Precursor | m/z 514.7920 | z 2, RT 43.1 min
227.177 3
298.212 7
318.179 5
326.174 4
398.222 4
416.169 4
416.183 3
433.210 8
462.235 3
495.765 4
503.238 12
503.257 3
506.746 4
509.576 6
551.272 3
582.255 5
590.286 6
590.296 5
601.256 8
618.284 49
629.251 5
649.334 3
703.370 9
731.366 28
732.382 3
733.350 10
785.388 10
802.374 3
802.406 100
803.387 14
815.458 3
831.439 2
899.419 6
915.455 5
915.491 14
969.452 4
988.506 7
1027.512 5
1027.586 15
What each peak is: y3 +NGK (318.18), y4 +D (433.21), y6 +NA (618.28), y7 +I (731.37), y8 +A (802.41), y9 +I (915.49), b2 +LI (227.18), b3 +A (298.21), y4-NH3 (416.18), y6-NH3 (601.26), y8-NH3 (785.39)
Proposed peptide: LIAINADNGK, 99%
Formula: C44H77N13O15 | Intensity explained: 60% | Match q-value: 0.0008

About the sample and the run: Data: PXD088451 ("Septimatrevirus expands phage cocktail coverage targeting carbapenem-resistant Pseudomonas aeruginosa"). Protease for the digest: trypsin. The instrument was timsTOF HT.